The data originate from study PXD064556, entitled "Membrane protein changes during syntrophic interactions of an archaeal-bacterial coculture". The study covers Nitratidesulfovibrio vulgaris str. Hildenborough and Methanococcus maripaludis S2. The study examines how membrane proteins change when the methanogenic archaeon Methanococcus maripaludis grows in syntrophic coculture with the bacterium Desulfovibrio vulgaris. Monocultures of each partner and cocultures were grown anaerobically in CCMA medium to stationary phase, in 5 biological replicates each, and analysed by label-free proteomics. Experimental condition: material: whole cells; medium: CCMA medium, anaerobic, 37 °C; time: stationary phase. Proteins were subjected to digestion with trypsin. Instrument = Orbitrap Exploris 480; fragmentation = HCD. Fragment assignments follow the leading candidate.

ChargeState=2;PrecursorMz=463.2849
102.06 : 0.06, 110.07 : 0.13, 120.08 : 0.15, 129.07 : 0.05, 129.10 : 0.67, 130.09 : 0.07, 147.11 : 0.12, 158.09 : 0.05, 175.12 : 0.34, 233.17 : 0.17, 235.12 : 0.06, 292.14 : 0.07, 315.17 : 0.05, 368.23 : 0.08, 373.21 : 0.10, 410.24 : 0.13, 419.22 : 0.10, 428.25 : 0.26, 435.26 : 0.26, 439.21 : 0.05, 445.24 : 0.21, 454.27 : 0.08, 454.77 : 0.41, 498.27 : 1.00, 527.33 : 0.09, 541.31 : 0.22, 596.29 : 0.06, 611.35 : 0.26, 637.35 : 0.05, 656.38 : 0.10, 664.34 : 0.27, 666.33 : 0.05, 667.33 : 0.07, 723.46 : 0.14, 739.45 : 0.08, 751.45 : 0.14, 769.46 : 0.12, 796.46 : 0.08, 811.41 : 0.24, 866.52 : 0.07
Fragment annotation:
* 175.12 = y1
* 527.33 = y5
* 656.38 = y6
* 769.46 = y7
* 541.31 = b5
* 751.45 = b7
* 158.09 = y1-NH3
* 368.23 = y3-NH3
* 723.46 = a7
* 454.77 = p-NH3^2
* 102.06 = E immonium
Likeliest peptide: RLEAAPLR
Confidence in the match: 99%
Alternatives: none close
Elemental formula: C40H72N14O11
Error: +5.1 ppm
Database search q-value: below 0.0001
Organism: Nitratidesulfovibrio vulgaris
Observed mass: 924.555 Da
Order not shown by the fragments: P6-L7